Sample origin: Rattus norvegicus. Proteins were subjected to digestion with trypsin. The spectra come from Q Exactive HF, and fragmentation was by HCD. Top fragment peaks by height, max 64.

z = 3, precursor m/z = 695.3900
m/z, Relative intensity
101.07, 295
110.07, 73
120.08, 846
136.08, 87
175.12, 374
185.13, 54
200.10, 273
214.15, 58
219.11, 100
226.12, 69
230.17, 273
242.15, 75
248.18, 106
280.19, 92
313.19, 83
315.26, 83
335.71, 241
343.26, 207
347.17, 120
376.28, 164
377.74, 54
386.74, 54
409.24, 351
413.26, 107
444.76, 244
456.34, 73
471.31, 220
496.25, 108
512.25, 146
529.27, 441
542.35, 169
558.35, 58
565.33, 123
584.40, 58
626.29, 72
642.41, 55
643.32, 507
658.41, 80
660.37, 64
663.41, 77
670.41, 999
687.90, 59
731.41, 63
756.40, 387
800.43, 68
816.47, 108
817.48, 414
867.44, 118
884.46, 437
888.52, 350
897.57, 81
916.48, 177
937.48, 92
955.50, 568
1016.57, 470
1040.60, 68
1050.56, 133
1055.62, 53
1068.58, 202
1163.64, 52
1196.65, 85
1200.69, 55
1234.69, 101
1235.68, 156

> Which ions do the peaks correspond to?
175.12 = y1, 529.27 = y4, 643.32 = y5, 756.40 = y6, 884.46 = y7, 955.50 = y8, 1068.58 = y9, 1196.65 = y10, 343.26 = b1, 471.31 = b2, 542.35 = b3, 670.41 = b4, 817.48 = b5, 888.52 = b6, 1016.57 = b7, 1200.69 = b9, 512.25 = y4-NH3, 626.29 = y5-NH3, 867.44 = y7-NH3, 315.26 = a1, 642.41 = a4, 185.13 = internal LA, 200.10 = internal QA, 214.15 = internal QL-CO, 219.11 = internal FA, 226.12 = internal PQ, 242.15 = internal QL, 313.19 = internal AQL, 347.17 = internal AQF, 101.07 = Imm-Q, 120.08 = Imm-F, 230.17 = whole tag

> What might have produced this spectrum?
(tmt)-IQAQFAQLAQLNPQER
Reliability: 99%
Not ruled out: none

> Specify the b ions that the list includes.
b1, b2, b3, b4, b5, b6, b7 and b9.

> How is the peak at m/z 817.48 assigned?
The annotation at m/z 817.48 is b5, which stands for the first 5 residues (IQAQF), charge 1+.